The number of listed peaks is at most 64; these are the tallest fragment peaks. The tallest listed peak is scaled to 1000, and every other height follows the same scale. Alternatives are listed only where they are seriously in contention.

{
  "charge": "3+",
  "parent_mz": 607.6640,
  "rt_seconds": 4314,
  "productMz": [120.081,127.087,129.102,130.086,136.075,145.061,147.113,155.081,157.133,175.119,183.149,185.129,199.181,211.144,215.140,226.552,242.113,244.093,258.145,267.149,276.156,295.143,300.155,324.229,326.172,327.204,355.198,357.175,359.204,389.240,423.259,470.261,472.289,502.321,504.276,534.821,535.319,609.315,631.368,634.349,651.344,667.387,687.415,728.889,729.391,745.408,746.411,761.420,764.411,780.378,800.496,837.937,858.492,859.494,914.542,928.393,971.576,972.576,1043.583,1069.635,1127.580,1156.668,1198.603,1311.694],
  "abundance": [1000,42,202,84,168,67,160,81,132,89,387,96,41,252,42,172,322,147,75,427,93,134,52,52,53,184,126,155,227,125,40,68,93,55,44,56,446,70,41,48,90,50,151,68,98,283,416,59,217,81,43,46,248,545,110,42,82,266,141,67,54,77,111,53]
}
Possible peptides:
1. IADPIIAEGFKDQYLK: 90%
Modifications: none
Elemental formula: C85H133N19O25
Precursor error: -1.0 ppm
Share of listed intensity explained: 25%
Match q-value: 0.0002
From protein: Response regulator containing a CheY-like receiver domain and an HD-GYP domain (Ferpe_1882, H9UEI8)
Location: 225-240
Organism: Fervidobacterium pennivorans
Neutral mass: 1819.970 Da
Order not fixed by the main ion series: I1-A2, P4-I5, E8-Q13, Y14-L15
Interpreted peaks: 147.11 y1 +K; 423.26 y3 +YL; 1127.58 y9; 1198.60 y10 +A; 1311.69 y11 +I; 761.42 y13²⁺ +PI; 185.13 b2 +IA; 300.16 b3 +D; 837.94 b15²⁺; 129.10 y1-H2O; 130.09 y1-NH3; 157.13 a2; 324.23 internal-PII; 326.17 internal-DPI; 120.08 immonium F; 136.08 immonium Y
Probable second peptide in the scan: SGPLINEILEK/2 at m/z 606.84, with 145.06 b2; 242.11 b3; 276.16 y2; 355.20 b4; 389.24 y3; 502.32 y4; 631.37 y5; 745.41 y6; 858.49 y7; 971.58 y8

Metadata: The origin of the sample is Fervidobacterium pennivorans DSM 9078. The protein sample was treated with trypsin for digestion. Instrument | Orbitrap Exploris 480.